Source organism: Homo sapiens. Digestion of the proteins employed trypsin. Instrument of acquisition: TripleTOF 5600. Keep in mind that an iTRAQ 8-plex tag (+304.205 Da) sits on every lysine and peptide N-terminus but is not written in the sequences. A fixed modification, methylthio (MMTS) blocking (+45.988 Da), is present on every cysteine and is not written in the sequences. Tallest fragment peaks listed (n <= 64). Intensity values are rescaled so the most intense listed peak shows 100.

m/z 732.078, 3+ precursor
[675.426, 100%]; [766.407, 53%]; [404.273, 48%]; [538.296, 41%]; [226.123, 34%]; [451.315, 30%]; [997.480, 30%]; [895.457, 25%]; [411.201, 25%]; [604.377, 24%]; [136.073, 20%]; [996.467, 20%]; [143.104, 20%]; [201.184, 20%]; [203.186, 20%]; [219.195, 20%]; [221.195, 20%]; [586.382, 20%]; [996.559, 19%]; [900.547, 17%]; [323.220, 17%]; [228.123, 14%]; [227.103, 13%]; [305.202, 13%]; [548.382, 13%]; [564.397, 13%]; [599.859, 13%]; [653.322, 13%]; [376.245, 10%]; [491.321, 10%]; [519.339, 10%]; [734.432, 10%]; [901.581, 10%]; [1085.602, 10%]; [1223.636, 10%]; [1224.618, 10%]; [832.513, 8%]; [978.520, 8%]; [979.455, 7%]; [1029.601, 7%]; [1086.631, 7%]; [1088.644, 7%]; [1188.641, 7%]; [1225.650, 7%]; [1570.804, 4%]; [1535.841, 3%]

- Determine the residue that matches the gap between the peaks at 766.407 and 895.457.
  A difference of 129.050 is observed; it matches glutamate (E), residue mass 129.043.

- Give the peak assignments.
  675.426: b4
766.407: y6
538.296: y4
895.457: y7
411.201: internal PQAN
136.073: Y immonium
586.382: b3-H2O
900.547: b6
653.322: y5
491.321: b2
1223.636: y10
979.455: y8-NH3

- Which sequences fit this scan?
  VSLAPQANLTELDIYSR
Estimated confidence: 90%
Close rivals: -